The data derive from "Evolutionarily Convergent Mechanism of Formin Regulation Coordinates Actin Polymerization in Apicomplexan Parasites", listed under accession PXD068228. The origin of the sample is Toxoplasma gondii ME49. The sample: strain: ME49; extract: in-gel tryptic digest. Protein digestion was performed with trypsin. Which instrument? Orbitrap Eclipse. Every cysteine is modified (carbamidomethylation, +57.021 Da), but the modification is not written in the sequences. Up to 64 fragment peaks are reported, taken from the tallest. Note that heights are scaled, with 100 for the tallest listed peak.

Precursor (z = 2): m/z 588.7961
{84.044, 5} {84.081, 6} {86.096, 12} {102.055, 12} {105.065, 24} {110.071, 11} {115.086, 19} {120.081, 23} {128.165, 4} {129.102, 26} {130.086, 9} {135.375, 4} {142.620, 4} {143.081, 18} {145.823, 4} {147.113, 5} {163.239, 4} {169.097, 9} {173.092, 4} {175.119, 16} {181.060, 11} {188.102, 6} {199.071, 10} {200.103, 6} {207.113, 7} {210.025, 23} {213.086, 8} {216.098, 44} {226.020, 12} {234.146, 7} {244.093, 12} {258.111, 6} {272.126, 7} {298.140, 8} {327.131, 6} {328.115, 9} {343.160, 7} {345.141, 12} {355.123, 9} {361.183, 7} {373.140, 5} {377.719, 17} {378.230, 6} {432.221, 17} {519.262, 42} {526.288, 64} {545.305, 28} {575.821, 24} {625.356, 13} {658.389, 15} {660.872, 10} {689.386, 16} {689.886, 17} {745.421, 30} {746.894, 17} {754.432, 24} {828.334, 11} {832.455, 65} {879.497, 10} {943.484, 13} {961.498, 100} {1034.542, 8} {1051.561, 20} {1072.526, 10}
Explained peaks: 175.12 -> y1, 361.18 -> y3, 432.22 -> y4, 545.31 -> y5, 658.39 -> y6, 745.42 -> y7, 832.46 -> y8, 961.50 -> y9, 216.10 -> b2, 345.14 -> b3, 943.48 -> y9-H2O, 1072.53 -> y10-NH3, 199.07 -> b2-NH3, 327.13 -> b3-H2O, 328.12 -> b3-NH3, 188.10 -> a2, 258.11 -> internal AGE, 84.04 -> imm E-H2O, 86.10 -> imm L/I, 102.06 -> imm E
Best hit: SQESSLLAGER
Conf.: 99%
Chemical formula: C47H81N15O20; Mass error: -0.5 ppm; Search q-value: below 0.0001; Taxon: Toxoplasma gondii; Residues whose order the peaks leave open: S1-Q2, G9-E10